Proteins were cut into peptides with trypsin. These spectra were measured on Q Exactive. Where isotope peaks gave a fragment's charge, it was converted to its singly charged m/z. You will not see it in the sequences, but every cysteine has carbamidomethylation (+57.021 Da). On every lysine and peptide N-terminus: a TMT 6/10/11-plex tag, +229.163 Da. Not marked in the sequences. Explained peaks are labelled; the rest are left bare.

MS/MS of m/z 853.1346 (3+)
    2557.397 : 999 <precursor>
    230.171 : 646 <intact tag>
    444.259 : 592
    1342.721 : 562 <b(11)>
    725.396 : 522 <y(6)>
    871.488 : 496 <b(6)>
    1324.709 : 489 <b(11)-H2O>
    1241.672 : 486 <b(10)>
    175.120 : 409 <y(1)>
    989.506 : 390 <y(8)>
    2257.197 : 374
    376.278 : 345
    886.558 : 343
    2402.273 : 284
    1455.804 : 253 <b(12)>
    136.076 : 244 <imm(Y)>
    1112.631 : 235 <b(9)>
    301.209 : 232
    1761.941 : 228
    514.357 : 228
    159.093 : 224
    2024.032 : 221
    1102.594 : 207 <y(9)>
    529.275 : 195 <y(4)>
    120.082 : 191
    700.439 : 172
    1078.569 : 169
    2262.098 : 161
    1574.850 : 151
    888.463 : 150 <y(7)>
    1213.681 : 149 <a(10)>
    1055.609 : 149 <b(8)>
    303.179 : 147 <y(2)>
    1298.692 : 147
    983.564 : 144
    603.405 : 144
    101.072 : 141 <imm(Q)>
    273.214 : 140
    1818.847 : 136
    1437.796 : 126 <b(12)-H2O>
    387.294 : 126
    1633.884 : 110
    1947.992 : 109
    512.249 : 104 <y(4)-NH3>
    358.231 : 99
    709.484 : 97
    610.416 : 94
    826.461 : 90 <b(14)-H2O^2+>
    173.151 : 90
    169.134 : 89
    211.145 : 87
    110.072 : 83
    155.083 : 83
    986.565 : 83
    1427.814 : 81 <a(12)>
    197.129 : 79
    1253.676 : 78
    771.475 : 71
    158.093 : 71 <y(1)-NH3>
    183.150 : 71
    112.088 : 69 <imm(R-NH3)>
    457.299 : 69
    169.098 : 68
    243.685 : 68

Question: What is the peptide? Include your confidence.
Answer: RIEAGDLAGETLITYPVPEQR - 99%

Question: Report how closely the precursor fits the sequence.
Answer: By calculation the m/z is 853.1323, which means an error of +2.7 ppm.

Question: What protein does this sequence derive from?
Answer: HTH-type transcriptional regulator MetR (H16_B1580, Q0K0V7), residues 181 to 201.

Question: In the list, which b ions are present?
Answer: b6, b8, b9, b10, b11 and b12.

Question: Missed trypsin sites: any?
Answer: The peptide has 1, after R1.